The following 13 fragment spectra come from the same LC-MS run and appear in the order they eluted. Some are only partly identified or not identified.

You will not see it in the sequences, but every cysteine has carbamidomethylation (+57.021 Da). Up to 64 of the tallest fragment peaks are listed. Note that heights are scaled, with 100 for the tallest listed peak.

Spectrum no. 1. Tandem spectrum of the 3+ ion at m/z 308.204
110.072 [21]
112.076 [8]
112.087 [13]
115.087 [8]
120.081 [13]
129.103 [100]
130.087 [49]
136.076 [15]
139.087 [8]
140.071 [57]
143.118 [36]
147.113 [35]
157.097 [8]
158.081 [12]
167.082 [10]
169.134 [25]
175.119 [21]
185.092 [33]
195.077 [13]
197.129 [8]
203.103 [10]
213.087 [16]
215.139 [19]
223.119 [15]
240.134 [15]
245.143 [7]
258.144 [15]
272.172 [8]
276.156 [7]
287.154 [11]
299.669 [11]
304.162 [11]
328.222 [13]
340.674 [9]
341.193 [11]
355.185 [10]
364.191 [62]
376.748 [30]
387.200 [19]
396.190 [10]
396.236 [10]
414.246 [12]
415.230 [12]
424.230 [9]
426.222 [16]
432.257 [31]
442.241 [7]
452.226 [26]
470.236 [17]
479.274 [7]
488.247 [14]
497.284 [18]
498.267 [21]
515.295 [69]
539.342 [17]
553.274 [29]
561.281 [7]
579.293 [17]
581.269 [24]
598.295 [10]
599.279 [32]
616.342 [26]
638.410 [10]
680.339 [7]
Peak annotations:
ion	m/z
imm(R-NH3)	112.087
a2+	143.118
y1+	175.119
y2+	272.172
y5++	328.222
y6++	376.748
y4-NH3+	539.342
y5-NH3+	638.410
Best hit: AVPVKRPR
Confidence: leaning

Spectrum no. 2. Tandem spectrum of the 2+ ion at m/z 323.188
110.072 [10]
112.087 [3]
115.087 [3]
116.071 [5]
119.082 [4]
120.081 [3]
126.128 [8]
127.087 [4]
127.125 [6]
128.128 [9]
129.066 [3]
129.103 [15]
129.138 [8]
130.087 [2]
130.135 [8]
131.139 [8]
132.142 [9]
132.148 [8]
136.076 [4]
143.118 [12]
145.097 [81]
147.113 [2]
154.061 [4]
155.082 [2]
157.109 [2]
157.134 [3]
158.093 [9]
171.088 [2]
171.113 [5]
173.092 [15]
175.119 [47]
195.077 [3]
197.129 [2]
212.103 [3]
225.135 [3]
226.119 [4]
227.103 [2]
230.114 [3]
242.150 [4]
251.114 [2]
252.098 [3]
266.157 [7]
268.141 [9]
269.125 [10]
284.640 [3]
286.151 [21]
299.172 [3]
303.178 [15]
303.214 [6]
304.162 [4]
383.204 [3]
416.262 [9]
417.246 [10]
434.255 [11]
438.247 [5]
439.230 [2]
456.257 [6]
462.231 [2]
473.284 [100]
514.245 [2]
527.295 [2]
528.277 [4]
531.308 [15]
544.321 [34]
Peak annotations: no ion series assigned
Best hit: no reliable match

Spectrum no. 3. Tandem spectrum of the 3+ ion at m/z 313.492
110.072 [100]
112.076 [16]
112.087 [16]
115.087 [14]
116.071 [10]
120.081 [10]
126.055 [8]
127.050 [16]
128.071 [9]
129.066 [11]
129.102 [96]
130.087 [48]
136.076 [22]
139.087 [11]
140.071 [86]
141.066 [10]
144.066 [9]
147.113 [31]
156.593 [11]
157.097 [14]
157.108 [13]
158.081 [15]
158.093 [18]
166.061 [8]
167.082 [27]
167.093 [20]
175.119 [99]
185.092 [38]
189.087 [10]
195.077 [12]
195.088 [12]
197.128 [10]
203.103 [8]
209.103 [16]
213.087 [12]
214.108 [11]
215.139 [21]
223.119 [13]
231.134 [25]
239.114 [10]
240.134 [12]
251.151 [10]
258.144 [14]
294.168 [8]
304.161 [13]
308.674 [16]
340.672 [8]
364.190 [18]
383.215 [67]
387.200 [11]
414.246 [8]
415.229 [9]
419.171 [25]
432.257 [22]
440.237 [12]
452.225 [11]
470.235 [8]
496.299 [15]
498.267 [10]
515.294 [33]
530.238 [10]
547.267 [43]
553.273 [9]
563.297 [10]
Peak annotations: no ion series assigned
Best hit: no reliable match

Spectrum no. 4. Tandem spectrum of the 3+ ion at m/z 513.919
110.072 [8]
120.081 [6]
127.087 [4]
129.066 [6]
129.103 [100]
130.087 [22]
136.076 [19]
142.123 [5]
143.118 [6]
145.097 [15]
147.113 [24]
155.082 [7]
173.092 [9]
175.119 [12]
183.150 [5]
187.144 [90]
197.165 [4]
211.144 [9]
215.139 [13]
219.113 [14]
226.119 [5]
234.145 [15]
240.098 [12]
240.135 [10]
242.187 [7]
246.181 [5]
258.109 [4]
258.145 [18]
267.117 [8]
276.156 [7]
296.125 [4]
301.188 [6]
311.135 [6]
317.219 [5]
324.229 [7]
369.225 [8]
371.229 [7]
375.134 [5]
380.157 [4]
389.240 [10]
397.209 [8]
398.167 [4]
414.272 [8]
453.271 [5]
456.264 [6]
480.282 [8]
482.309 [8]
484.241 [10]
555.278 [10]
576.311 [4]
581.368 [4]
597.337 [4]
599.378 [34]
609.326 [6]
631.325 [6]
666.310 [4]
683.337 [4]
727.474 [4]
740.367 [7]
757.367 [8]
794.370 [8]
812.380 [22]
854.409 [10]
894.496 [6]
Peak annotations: no ion series assigned
Best hit: not identified

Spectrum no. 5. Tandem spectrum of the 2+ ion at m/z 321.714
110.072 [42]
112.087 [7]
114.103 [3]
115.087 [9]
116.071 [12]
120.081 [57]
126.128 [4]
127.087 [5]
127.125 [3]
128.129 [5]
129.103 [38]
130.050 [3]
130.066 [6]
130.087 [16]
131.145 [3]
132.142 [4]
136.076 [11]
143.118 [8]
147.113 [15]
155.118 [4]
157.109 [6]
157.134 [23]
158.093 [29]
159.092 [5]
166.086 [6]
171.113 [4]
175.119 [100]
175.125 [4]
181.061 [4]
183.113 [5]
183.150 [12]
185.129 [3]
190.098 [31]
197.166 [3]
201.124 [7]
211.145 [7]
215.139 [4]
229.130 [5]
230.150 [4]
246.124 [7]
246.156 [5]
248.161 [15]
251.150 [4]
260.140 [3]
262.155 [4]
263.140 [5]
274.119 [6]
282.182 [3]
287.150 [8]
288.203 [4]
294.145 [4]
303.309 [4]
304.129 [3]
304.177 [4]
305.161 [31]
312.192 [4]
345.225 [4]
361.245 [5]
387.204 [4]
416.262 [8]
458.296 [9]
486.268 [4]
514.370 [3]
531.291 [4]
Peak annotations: no ion series assigned
Best hit: not identified

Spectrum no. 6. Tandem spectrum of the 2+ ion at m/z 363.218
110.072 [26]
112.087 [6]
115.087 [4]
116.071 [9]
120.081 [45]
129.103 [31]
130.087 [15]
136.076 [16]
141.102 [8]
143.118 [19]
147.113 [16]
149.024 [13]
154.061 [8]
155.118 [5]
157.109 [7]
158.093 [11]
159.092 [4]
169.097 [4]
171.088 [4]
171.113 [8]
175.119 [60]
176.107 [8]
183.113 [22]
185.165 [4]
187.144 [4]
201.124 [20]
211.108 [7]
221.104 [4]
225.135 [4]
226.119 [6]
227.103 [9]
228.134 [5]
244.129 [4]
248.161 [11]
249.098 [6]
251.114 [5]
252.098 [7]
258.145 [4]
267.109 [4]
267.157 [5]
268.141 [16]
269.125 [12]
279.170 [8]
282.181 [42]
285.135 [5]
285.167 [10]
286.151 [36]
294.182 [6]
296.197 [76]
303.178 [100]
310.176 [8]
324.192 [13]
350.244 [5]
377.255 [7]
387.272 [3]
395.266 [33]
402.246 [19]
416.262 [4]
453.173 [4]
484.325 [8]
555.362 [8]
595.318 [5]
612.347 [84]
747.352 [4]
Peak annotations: no ion series assigned
Best hit: none found

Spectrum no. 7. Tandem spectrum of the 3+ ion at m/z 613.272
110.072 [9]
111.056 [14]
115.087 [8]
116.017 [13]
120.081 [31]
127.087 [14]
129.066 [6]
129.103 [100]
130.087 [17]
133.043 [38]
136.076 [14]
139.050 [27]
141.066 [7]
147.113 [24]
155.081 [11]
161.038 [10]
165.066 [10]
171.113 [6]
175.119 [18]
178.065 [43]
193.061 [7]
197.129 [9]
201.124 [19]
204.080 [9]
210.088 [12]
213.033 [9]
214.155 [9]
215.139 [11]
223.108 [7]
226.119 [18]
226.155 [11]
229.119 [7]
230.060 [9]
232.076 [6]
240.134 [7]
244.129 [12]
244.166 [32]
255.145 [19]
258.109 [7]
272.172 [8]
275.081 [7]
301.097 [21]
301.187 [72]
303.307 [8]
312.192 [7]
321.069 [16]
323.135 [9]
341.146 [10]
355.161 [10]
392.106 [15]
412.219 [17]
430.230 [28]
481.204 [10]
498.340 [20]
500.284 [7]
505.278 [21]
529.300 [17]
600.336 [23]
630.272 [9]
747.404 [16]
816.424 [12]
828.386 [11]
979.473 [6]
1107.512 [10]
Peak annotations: no ion series assigned
Best hit: unknown

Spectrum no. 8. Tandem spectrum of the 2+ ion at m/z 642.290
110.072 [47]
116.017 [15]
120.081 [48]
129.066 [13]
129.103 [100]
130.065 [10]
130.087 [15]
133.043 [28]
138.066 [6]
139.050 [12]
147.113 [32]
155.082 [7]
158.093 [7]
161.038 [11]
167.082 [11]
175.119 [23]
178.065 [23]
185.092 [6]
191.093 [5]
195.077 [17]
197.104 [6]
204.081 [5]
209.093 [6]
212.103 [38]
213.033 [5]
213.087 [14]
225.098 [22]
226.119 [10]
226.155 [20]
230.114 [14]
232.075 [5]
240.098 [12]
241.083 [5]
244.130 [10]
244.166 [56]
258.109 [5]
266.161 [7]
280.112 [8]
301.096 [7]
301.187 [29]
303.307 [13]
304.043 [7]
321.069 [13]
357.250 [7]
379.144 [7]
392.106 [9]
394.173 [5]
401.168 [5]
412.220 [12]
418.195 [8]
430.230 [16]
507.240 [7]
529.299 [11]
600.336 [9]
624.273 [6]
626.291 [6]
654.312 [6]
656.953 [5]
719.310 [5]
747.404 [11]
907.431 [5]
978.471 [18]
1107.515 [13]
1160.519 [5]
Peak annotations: no ion series assigned
Best hit: no confident match
Some peaks fit a peptide that may have been co-isolated: CCAADDKEACFAVEGPK, charge 3, m/z 643.27; its peaks: y1+ 147.113, y2+ 244.166, y3+ 301.187, b2+ 321.069, b3+ 392.106, y4+ 430.230, y5+ 529.299, y6+ 600.336, y7+ 747.404, y8+ 907.431, y9+ 978.471, y10+ 1107.515

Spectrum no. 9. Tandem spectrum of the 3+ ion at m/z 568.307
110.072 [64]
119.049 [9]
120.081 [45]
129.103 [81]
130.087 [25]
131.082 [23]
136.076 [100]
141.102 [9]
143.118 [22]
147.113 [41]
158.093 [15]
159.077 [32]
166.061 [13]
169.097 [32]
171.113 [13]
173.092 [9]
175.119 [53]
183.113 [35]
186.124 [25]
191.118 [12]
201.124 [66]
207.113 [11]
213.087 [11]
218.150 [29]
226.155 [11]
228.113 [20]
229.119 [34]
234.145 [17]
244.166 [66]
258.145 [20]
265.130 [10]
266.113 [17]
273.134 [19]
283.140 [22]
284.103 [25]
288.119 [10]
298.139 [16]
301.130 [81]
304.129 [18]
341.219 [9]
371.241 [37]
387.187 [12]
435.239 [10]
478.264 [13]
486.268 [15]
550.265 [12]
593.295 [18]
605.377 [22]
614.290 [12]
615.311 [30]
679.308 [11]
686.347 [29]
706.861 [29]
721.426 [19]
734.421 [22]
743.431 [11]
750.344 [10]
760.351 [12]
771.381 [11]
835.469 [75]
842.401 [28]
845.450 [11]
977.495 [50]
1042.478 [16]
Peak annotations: no ion series assigned
Best hit: none found

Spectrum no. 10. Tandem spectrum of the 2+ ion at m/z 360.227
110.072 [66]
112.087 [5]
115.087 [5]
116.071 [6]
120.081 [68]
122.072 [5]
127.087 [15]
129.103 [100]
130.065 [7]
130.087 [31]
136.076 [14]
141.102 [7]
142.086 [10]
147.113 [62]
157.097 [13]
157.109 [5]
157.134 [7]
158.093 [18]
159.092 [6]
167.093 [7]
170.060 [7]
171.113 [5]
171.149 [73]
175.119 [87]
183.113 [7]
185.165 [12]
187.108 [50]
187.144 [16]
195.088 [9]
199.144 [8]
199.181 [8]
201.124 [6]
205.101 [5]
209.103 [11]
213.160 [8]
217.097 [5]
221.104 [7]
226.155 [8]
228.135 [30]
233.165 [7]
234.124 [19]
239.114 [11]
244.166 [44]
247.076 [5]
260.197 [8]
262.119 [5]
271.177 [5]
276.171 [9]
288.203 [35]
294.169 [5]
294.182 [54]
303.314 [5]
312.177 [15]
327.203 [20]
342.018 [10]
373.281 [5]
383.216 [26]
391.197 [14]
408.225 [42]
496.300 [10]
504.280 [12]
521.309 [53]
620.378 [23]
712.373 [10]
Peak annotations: no ion series assigned
Best hit: unidentified

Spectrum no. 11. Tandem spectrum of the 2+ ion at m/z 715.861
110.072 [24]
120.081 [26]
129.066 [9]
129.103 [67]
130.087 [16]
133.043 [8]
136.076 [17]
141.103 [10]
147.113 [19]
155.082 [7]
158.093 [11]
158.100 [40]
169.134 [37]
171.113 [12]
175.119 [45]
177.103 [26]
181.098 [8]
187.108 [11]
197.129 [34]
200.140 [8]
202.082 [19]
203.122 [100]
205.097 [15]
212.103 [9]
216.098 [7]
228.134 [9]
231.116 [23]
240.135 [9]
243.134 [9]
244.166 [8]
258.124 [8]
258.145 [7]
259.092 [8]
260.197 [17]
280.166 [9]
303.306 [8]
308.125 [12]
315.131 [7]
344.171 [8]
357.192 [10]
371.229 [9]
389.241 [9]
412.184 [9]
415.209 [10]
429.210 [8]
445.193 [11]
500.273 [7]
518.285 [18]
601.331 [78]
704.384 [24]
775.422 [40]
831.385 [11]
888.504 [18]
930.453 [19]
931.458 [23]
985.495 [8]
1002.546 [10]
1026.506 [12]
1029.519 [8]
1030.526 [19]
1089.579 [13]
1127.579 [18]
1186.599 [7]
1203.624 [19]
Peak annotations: no ion series assigned
Best hit: no peptide assigned

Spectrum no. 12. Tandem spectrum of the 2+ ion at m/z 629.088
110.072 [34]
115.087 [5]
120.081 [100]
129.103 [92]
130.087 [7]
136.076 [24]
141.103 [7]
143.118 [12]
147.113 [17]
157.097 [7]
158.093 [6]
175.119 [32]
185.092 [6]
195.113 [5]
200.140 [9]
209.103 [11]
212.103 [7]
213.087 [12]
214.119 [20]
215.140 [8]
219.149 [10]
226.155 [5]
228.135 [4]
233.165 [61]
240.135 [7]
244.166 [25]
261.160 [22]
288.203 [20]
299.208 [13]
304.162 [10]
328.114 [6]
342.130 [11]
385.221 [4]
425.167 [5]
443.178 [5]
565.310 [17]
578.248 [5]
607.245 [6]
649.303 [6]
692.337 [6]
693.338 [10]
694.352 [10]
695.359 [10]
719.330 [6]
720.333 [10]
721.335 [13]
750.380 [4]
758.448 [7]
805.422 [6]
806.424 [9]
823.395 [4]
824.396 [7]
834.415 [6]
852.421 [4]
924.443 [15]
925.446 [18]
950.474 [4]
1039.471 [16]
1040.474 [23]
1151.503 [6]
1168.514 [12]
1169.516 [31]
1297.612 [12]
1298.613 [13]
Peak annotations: no ion series assigned
Best hit: unidentified

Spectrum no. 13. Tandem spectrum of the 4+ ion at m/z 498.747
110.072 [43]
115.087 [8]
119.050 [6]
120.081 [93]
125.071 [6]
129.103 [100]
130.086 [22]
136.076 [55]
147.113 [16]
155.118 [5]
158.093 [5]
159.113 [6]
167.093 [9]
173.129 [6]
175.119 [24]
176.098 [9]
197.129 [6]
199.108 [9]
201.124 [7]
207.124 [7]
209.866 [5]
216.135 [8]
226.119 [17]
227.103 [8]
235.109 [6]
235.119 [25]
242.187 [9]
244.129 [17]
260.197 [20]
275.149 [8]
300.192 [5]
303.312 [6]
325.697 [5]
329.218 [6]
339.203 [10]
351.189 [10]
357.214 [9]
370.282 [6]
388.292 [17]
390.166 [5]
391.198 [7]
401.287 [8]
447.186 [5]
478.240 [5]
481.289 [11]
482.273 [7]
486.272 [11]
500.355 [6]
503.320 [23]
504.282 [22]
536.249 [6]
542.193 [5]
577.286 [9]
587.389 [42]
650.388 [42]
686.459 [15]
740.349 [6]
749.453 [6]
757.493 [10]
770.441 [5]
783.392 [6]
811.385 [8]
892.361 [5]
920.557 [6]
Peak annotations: no ion series assigned
Best hit: not identified

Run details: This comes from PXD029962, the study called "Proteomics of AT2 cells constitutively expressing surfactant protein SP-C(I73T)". Sample origin: Mus musculus. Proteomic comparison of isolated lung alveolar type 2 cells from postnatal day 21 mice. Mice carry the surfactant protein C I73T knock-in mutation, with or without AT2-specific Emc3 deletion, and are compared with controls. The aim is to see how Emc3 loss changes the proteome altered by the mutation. Sample details: strain: C57BL/6J; material: isolated lung alveolar type 2 cells; genotype: wild type (WT/CreERT). Peptides were generated by digestion with trypsin. The measurements used Q Exactive HF as the mass spectrometer and HCD for fragmentation.